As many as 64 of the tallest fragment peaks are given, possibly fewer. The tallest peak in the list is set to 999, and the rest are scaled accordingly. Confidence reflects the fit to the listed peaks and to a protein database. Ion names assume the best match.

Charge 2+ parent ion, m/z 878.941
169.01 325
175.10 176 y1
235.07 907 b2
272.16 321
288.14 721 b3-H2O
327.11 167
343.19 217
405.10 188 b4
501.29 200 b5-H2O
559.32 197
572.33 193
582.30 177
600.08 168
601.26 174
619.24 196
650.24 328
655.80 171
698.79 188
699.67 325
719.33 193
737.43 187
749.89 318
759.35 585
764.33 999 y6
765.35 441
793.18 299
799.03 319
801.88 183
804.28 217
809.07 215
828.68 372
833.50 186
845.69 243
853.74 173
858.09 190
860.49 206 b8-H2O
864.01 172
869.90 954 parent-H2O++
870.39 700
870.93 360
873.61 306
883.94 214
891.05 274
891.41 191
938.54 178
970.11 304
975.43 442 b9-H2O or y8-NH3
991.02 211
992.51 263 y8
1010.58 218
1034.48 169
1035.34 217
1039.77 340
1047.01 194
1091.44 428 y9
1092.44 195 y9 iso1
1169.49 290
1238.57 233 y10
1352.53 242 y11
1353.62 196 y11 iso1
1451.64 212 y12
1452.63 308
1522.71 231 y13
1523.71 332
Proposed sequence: HPAVNFVIDSWQTSR 99%
Modifications: none
Elemental formula: C79H117N23O23
Monoisotopic mass: 1755.8693 Da
Share of listed intensity explained: 36%
Bonds covered: 8 of 14
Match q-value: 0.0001
Protein match: Polysaccharide pyruvyl transferase domain-containing protein (Tery_2508, Q111W0)
Position in protein: 239-253
Order not fixed by the main ion series: H1-P2, I8-D9, S10-S14

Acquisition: Species sampled: Trichodesmium erythraeum IMS101. Sample conditions: strain: IMS101. Digest: trypsin. Acquisition instrument: Orbitrap Fusion. Fragment m/z values are accurate only to about 0.5.